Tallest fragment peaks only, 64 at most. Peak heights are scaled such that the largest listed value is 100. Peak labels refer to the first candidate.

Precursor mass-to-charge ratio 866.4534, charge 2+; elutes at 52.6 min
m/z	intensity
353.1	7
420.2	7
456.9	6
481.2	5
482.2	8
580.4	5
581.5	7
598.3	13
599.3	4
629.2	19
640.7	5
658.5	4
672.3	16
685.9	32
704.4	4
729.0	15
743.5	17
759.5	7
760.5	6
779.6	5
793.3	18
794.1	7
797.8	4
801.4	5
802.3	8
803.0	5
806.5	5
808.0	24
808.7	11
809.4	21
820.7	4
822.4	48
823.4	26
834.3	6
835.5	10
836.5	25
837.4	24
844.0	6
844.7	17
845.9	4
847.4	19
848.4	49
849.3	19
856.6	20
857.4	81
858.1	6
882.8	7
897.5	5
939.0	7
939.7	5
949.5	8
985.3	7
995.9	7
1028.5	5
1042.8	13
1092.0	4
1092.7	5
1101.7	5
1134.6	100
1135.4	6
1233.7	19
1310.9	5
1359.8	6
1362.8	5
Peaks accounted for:
658.5 y6
759.5 y7
1134.6 y10
1233.7 y11
1362.8 y12
802.3 y15++
598.3 b6
856.6 y8-H2O
481.2 b5-H2O
482.2 b5-NH3
580.4 b6-H2O
581.5 b6-NH3
857.4 prec-H2O++
599.3 b6 isotope
Match: QLGAEVPYDTAVAIER
Confidence: high, 90%
Calculated monoisotopic mass: 1730.8839 Da | Mass error: +4.8 ppm | Bonds covered: 6 of 15 | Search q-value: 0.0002 | Protein match: GTPase Era (era, A0A1E7YQ08) | Species: Acidithiobacillus caldus | Measured neutral mass: 1730.892 Da | Stretches of unproven order: L2-A4, P7-D9, A11-R16

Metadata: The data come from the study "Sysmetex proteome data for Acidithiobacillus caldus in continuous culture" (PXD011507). The sample is from Acidithiobacillus caldus. Conditions of this sample: strain: DSM 8584; genome: GCF_000175575.2; setting: axenic continuous culture, 38 °C; medium: Mackintosh basal salt medium with 5 mM potassium tetrathionate, pH 2.0. The digesting enzyme was trypsin. The spectra come from LTQ Orbitrap Elite, and fragmentation was by CID. MS2 resolution: low (0.5 m/z tolerance).